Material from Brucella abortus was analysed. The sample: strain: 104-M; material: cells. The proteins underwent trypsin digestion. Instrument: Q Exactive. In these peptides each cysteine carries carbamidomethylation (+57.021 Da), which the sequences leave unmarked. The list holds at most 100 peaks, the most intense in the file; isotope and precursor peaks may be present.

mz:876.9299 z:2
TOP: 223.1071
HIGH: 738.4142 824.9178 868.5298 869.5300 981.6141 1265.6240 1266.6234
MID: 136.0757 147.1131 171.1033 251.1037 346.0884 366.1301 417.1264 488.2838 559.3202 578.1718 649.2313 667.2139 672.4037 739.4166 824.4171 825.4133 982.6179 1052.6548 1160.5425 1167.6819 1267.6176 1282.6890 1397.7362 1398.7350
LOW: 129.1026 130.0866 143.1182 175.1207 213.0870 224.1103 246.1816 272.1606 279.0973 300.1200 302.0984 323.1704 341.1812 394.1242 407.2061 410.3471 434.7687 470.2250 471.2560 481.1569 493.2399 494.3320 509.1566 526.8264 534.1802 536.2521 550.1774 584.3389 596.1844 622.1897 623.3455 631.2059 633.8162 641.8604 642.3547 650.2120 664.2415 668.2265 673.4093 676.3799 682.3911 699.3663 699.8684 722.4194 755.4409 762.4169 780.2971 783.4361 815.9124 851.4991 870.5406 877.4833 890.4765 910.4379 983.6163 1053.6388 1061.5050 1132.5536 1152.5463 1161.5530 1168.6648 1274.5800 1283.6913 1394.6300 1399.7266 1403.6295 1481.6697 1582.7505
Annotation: 175.1207 y1 | 407.2061 y3 | 536.2521 y4 | 762.4169 y6 | 890.4765 y7 | 1265.6240 y10 | 1481.6697 y12 | 1582.7505 y13 | 272.1606 b3 | 341.1812 b4-H2O | 470.2250 b5-H2O | 143.1182 a2 | 136.0757 imm(Y) | 1266.6234 y10 M+1 | 1267.6176 y10 M+2
Possible peptides:
* AVTSEPDYQLIETMR (confidence 90%)
Formula: C75H121N19O27S
Calculated monoisotopic mass: 1751.8400 Da
Precursor mass error: +3.0 ppm
Backbone bonds with an ion: 8 of 14
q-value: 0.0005
Protein match: Probable branched-chain-amino-acid aminotransferase (BruAb2_0079, Q57A04)
Residues: 13-27
Neutral mass: 1751.845 Da